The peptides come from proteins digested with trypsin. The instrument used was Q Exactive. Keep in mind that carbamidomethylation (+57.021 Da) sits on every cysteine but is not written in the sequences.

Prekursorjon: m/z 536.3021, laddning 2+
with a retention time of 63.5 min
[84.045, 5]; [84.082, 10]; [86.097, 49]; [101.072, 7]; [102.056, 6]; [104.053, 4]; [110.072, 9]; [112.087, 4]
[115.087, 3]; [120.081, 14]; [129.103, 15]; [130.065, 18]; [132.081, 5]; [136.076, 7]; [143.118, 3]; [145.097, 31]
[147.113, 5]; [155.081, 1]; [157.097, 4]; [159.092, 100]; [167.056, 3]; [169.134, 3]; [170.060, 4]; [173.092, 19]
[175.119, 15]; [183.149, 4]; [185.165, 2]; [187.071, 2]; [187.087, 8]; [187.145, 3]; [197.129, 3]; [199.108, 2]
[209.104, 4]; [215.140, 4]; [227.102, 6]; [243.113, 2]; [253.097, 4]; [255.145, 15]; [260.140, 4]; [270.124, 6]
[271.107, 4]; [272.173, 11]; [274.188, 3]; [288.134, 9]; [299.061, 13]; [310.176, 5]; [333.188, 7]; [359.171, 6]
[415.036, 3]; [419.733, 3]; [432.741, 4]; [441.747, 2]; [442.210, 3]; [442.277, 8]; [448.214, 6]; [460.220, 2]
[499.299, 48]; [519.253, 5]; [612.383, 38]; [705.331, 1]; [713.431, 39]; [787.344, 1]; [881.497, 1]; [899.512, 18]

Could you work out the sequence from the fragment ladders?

The precursor ion (m/z 536.3021, charge 2+) has a neutral mass of 1070.590 Da.

y ladder, starting at 19.018 for water plus a proton, read from the C-terminus:
y1 175.119: +156.101 = R
y2 272.173: +97.054 = P
y4 442.277: +170.104 = possibly A + V, or G + L/I
y5 499.299: +57.022 = G
y6 612.383: +113.084 = L/I
y7 713.431: +101.048 = T
y8 899.512: +186.081 = W
Interval from the last y ion to the full peptide (MH+): 172.08 = possibly A + T

From the N-terminus, the b series, with one proton (1.007) as its origin:
b2 173.092: +172.085 = possibly A + T
b3 359.171: +186.079 = W
b4 460.220: +101.049 = T

These steps get as far as (172.085 Da)WTLG(170.104 Da)PR, leaving the gaps open. Read L as L or I.

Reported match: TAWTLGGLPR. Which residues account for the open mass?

172.085 Da is TA, whose residues add up to 172.085.
170.104 Da is GL, whose residues add up to 170.106.
Total: 1070.587 Da calculated, 1070.590 Da from the precursor.

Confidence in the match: 0.99
Interpreted peaks: 86.097 (imm L/I) | 112.087 (imm R-NH3) | 145.097 (a2) | 155.081 (b2-H2O) | 159.092 (imm W) | 173.092 (b2) | 175.119 (y1) | 187.145 (internal-TL-CO) | 197.129 (internal-TL-H2O) | 215.140 (internal-TL) | 255.145 (y2-NH3) | 260.140 (internal-WT-CO) | 270.124 (internal-WT-H2O) | 272.173 (y2) | 288.134 (internal-WT) | 359.171 (b3) | 441.747 (y8-NH3 2+) | 442.210 (b4-H2O) | 442.277 (y4) | 460.220 (b4) | 499.299 (y5) | 612.383 (y6) | 713.431 (y7) | 881.497 (y8-H2O) | 899.512 (y8)
Likely co-fragmented peptide: AHYDLEGLWADASR, 3+, precursor 535.26. Ions: 209.104 (b2) | 333.188 (y3) | 448.214 (y4) | 519.253 (y5) | 705.331 (y6)